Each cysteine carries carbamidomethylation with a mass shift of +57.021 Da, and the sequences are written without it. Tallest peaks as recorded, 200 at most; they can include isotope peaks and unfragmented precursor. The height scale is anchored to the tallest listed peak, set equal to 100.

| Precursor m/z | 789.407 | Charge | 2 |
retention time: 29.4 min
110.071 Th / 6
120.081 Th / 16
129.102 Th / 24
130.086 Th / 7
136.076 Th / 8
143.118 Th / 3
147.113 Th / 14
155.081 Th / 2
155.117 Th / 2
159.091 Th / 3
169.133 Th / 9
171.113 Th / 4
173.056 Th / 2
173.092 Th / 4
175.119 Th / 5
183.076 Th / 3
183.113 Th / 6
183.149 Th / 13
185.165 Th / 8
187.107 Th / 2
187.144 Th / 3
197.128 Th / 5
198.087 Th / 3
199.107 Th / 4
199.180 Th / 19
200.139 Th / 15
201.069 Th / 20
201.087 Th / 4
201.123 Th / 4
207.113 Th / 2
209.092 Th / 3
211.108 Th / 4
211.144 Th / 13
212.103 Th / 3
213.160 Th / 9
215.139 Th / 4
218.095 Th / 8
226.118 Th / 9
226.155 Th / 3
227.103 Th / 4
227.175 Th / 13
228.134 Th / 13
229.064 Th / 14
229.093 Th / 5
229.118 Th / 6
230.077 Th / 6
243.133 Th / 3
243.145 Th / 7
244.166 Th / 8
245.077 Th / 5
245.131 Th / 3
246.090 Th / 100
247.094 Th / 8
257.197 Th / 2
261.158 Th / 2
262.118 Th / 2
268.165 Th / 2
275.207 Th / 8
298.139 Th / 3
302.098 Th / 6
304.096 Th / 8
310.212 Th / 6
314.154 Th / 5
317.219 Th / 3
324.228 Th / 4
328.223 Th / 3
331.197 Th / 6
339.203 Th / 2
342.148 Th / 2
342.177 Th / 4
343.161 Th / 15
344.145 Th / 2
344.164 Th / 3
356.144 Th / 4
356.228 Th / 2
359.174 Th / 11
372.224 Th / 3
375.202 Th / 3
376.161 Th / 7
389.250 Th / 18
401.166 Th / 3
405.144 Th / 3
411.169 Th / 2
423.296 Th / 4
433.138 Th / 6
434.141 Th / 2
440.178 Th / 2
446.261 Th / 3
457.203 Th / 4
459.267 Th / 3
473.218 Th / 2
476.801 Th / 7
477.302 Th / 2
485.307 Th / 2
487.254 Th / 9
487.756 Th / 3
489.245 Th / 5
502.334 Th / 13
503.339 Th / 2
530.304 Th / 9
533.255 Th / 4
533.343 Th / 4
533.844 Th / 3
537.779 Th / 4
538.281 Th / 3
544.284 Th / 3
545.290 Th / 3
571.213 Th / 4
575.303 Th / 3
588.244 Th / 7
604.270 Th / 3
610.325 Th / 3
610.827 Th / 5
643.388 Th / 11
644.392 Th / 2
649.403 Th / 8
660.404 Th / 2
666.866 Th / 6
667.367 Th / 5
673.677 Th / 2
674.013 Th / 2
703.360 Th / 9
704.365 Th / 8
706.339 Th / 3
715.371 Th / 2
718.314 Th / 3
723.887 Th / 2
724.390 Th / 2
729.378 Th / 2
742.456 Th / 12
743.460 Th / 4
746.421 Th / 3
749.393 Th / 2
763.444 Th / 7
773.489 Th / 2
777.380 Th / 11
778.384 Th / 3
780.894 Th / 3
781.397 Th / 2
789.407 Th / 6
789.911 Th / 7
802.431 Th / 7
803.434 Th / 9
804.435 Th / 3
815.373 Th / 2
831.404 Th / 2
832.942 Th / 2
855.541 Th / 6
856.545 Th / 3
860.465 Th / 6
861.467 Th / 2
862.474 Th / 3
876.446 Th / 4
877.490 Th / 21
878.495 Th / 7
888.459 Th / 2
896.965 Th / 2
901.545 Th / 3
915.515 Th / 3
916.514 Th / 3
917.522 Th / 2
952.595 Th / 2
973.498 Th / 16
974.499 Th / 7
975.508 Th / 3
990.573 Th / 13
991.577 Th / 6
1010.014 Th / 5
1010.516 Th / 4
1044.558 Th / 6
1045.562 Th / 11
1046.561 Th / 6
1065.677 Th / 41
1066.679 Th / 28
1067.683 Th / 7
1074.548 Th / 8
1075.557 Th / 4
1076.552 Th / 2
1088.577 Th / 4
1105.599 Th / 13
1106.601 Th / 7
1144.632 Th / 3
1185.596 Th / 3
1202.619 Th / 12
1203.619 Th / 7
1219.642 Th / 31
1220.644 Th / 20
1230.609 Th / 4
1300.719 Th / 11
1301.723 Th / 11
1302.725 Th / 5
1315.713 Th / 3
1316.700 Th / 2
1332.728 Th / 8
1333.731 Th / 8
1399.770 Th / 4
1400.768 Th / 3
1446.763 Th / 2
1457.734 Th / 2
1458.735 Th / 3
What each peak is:
mz,ion
120.081,imm(F)
129.102,y_1-H2O
130.086,y_1-NH3
147.113,y_1
218.095,a_2
229.064,b_2-NH3
246.090,b_2
247.094,b_2 isotope
257.197,y_2-H2O
275.207,y_2
342.148,b_3-NH3
342.177,int. NIN
343.161,int. IND
344.164,int. IND isotope
356.228,int. LNK
359.174,b_3
372.224,y_3-NH3
375.202,int. NFL
376.161,int. NNF
389.250,y_3
457.203,int. NIND
473.218,b_4
485.307,y_4-NH3
489.245,int. INNF
502.334,y_4
503.339,y_4 isotope
571.213,b_5-NH3
588.244,b_5
610.325,y_10^2
610.827,y_10^2 isotope
649.403,y_5
666.866,y_11^2
667.367,y_11^2 isotope
715.371,y_12-NH3^2
723.887,y_12^2
724.390,y_12^2 isotope
746.421,y_6-NH3
763.444,y_6
780.894,precursor-NH3^2
781.397,precursor-NH3^2 isotope
789.407,precursor^2
789.911,precursor^2 isotope
815.373,b_7
860.465,y_7-NH3
861.467,y_7-NH3 isotope
877.490,y_7
878.495,y_7 isotope
990.573,y_8
991.577,y_8 isotope
1088.577,y_9-NH3
1105.599,y_9
1106.601,y_9 isotope
1202.619,y_10-NH3
1203.619,y_10-NH3 isotope
1219.642,y_10
1220.644,y_10 isotope
1332.728,y_11
1333.731,y_11 isotope
1446.763,y_12
Rank 1: MNINDINNFLNKK
Confidence: 99%
Alternative assignments: -
Monoisotopic mass: 1576.8032 Da
Bonds covered: 12 of 12
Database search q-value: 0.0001
Protein match: Acetate kinase (ackA, O52594)
Position in protein: 259-271
Precursor neutral mass: 1576.799 Da

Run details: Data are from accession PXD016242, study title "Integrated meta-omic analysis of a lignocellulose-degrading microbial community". Sample conditions: organism: SEM1b microbial consortium (Ruminiclostridium thermocellum, Coprothermobacter proteolyticus, Methanothermobacter thermautotrophicus and others); material: cells from culture; medium: spruce cellulose medium; time: 13 h. The peptides come from proteins digested with trypsin. MS instrument: Q Exactive | fragmentation: HCD.